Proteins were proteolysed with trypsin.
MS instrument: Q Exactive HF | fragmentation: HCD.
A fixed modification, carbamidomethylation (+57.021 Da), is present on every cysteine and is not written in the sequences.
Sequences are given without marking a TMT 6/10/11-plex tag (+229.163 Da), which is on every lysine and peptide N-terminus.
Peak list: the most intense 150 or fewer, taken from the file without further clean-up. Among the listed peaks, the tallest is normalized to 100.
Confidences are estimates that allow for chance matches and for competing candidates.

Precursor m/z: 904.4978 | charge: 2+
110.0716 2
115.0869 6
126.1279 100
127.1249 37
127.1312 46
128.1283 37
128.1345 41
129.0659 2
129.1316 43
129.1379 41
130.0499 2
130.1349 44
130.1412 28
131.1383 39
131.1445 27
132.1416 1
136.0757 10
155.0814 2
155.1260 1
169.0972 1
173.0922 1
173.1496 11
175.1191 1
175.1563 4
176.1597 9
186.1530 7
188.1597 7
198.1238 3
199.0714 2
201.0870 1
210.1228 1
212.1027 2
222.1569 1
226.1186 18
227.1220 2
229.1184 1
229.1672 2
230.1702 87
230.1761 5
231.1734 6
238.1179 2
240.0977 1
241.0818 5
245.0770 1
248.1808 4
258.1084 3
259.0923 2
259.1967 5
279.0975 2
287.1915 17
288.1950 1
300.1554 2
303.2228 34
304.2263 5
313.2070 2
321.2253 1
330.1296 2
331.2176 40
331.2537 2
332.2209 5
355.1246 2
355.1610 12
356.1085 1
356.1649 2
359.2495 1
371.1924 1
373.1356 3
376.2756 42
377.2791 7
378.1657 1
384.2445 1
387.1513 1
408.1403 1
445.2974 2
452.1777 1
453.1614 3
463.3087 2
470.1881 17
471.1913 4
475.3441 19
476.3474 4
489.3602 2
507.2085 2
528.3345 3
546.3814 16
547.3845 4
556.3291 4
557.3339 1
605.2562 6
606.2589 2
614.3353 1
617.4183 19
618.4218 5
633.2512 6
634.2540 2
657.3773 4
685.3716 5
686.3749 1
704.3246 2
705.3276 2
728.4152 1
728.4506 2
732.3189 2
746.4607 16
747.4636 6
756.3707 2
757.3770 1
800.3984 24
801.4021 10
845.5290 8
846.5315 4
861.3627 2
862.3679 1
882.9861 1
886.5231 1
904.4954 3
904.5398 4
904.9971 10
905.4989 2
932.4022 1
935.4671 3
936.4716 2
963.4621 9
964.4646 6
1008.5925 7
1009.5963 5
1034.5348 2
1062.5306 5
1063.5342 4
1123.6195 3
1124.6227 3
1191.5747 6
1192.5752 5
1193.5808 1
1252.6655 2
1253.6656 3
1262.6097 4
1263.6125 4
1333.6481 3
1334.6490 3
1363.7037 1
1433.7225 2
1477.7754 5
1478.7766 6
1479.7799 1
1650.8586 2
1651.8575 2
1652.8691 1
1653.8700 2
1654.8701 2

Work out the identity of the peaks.
y1 +K (376.2756), y2 +V (475.3441), y3 +A (546.3814), y4 +A (617.4183), y5 +E (746.4607), y6 +V (845.5290), y7 +Y (1008.5925), y8 +D (1123.6195), y9 +E (1252.6655), y11 +PQ (1477.7754), b1 +T (331.2176), b3 +PQ (556.3291), b4 +E (685.3716), b5 +D (800.3984), b6 +Y (963.4621), b7 +V (1062.5306), b8 +E (1191.5747), b9 +A (1262.6097), b10 +A (1333.6481), y1-NH3 (359.2495), y5-H2O (728.4506), y10-NH3 (1363.7037), a1 (303.2228), a3 (528.3345), a4 (657.3773), a6 (935.4671), a7 (1034.5348), p^2+ (904.4954), int EA-CO (173.0922), int PQ-CO (198.1238), int EA (201.0870), int PQ (226.1186), int VE (229.1184), int QE-H2O (240.0977), int ED (245.0770), int QE (258.1084), int DY (279.0975), int VEA (300.1554), int QED-H2O (355.1246), int PQE (355.1610), int VEAA (371.1924), int QED (373.1356), int DYV (378.1657), int EDY (408.1403), int PQED (470.1881), int EDYV (507.2085), int PQEDY (633.2512), int PQEDYV (732.3189), Imm-Y (136.0757), tag ion (230.1702), tag reporter (126.1279), tag reporter (127.1249), tag reporter (127.1312), tag reporter (128.1283), tag reporter (128.1345), tag reporter (129.1316), tag reporter (129.1379), tag reporter (130.1349), tag reporter (130.1412), tag reporter (131.1383), tag reporter (131.1445), tag reporter isotope (132.1416), int PQ isotope (227.1220), tag ion isotope (231.1734), a1 isotope (304.2263), b1 isotope (332.2209), int PQE isotope (356.1649), y1 isotope (377.2791), int PQED isotope (471.1913), y2 isotope (476.3474), y3 isotope (547.3845), b3 isotope (557.3339), y4 isotope (618.4218), int PQEDY isotope (634.2540), b4 isotope (686.3749), y5 isotope (747.4636), b5 isotope (801.4021), y6 isotope (846.5315), a6 isotope (936.4716), b6 isotope (964.4646), y7 isotope (1009.5963), b7 isotope (1063.5342), y8 isotope (1124.6227), b8 isotope (1192.5752), b8 2nd isotope (1193.5808), y9 isotope (1253.6656), b9 isotope (1263.6125), b10 isotope (1334.6490), y11 isotope (1478.7766), y11 2nd isotope (1479.7799)

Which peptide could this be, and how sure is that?
TPQEDYVEAAVK (confidence 0.99)

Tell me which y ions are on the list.
y1, y2, y3, y4, y5, y6, y7, y8, y9 and y11.

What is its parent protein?
Pre-mRNA-splicing factor ATP-dependent RNA helicase PRP16 (DHX38, Q92620), residues 718 to 729.

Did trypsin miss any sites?
Zero.

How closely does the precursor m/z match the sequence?
We calculate m/z 904.4957, so the error is +2.3 ppm.